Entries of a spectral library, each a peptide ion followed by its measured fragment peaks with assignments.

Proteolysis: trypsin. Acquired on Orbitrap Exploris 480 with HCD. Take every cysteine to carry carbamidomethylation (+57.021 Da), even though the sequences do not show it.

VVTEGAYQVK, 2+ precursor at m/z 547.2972
101.071;2.8% [immonium Q]
104.053;1.6%
110.071;2.3%
120.081;5.0%
129.102;21.5% [y1-H2O+]
130.086;3.0% [y1-NH3+]
136.076;5.2% [immonium Y]
140.071;1.6%
147.113;7.3% [y1+]
171.134;1.6%
171.149;100.0% [a2+]
173.128;2.1% [int. VT-CO]
175.119;1.9%
185.092;2.8%
199.144;43.7% [b2+]
201.124;4.4% [int. VT]
203.102;11.1% [int. TE-CO]
213.087;2.9% [int. TE-H2O]
231.097;11.7% [int. TE]
246.182;4.4% [y2+]
251.150;1.6%
256.165;1.9%
282.181;4.2% [b3-H2O+]
288.120;2.7% [int. TEG]
292.127;4.8% [int. YQ]
300.192;5.9% [b3+]
356.228;2.2% [y3-H2O+]
357.216;2.7% [y3-NH3+]
359.157;1.8% [int. TEGA]
374.239;5.0% [y3+]
408.700;1.7%
420.187;2.4% [int. GAYQ]
434.257;2.5%
439.225;3.1% [y8-H2O++]
448.229;2.8% [y8++]
481.760;2.0%
488.758;7.3% [y9-H2O++]
494.229;1.7%
504.205;1.6%
519.264;3.8%
522.222;2.4%
537.301;8.2% [y4+]
538.294;9.4% [p-H2O++]
608.339;3.8% [y5+]
632.264;2.5%
650.280;3.4%
665.360;44.9% [y6+]
665.504;1.7%
731.341;2.7%
749.352;4.2%
776.392;3.3% [y7-H2O+]
794.404;18.8% [y7+]
830.409;1.7% [b8-H2O+]
834.414;11.2%
852.431;5.3%
877.443;2.9% [y8-H2O+]
878.433;2.5%
895.275;1.5%
895.450;98.0% [y8+]
905.446;2.6%
965.515;2.9%
976.493;2.1%
979.472;2.9%
994.522;8.3% [y9+]
Estimated probability: 0.99

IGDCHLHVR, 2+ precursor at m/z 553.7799
102.055;4.8%
110.071;32.2% [immonium H]
129.102;43.6%
130.086;9.0%
133.043;5.9% [immonium C(cam)]
136.075;10.3%
143.118;6.2% [a2+]
147.112;16.4%
171.112;8.8% [b2+]
173.129;9.1%
175.119;51.9% [y1+]
195.087;5.3%
197.128;5.7%
201.123;7.6%
215.139;13.6%
226.118;8.4%
272.171;4.9%
274.187;24.8% [y2+]
286.138;9.4% [b3+]
298.095;5.2% [int. CH]
331.198;13.1% [y5++]
376.204;5.4%
402.702;5.8% [y6-NH3++]
411.242;41.3% [y3+]
411.715;25.4%
433.718;6.3%
468.725;29.1% [y7++]
488.727;6.3% [y8-NH3++]
490.258;5.5%
497.237;100.0% [y8++]
504.232;5.1%
513.776;23.1%
517.271;4.8%
522.293;5.4%
522.784;7.2%
523.291;8.4%
524.332;43.4% [y4+]
537.252;5.0%
544.773;12.0% [p-H2O++]
545.274;16.0% [p-H2O++ M+1]
545.774;41.1%
583.227;18.4% [b5+]
611.299;5.2%
631.313;8.4%
661.391;30.6% [y5+]
665.291;11.5%
668.319;9.8% [a6+]
696.312;17.1% [b6+]
750.380;4.6%
759.374;11.8%
764.357;7.3%
767.326;5.0%
801.408;4.8%
802.432;6.8%
821.419;13.7% [y6+]
833.369;11.2% [b7+]
865.406;10.6%
866.426;15.8%
880.434;6.4%
906.411;5.3%
932.431;8.2% [b8+]
936.442;12.4% [y7+]
981.486;5.9%
993.467;29.9% [y8+]
Estimated probability: 0.99